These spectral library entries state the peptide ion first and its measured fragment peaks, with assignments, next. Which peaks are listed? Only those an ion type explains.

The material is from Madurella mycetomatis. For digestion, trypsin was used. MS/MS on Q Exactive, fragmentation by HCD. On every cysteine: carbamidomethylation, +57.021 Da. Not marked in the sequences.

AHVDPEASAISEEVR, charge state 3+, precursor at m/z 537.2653
158.093 <0.11> "y1-NH3"
175.119 <0.36> "y1"
189.087 <0.08> "SE-CO internal"
201.087 <0.08> "EA internal"
201.124 <0.09> "IS internal"
209.104 <0.39> "b2"
209.138 <0.09> "HV-CO internal"
217.082 <0.14> "SE internal"
237.135 <0.11> "HV internal"
257.160 <0.10> "y2-NH3"
274.187 <0.33> "y2"
308.172 <0.20> "b3"
346.125 <0.14> "SEE internal"
352.162 <0.10> "HVD internal"
403.229 <0.15> "y3"
423.198 <0.48> "b4"
520.251 <0.12> "b5"
532.274 <0.15> "y4"
619.304 <1.00> "y5"
621.301 <0.08> "a6"
649.291 <0.26> "b6"
720.329 <0.12> "b7"
732.389 <0.38> "y6"
789.353 <0.20> "b8-H2O"
803.425 <0.14> "y7"
878.398 <0.07> "b9"
890.457 <0.09> "y8"
Est. probability: 99%

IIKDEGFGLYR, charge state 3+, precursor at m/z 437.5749
158.092 <0.18> "y1-NH3"
175.119 <0.54> "y1"
199.180 <0.27> "a2"
227.175 <0.05> "b2"
244.129 <0.11> "KD internal"
245.076 <0.06> "DE internal"
302.099 <0.10> "DEG internal"
321.156 <0.35> "y2-NH3"
338.182 <0.50> "y2"
357.212 <0.05> "IKD internal"
430.194 <0.09> "KDEG internal"
451.268 <0.18> "y3"
491.261 <0.07> "y4-NH3"
508.288 <1.00> "y4"
542.775 <0.09> "y9^2"
655.357 <0.12> "y5"
712.377 <0.28> "y6"
823.412 <0.13> "y7-H2O"
841.420 <0.36> "y7"
939.420 <0.05> "y8-NH3"
956.446 <0.73> "y8"
Est. probability: 99%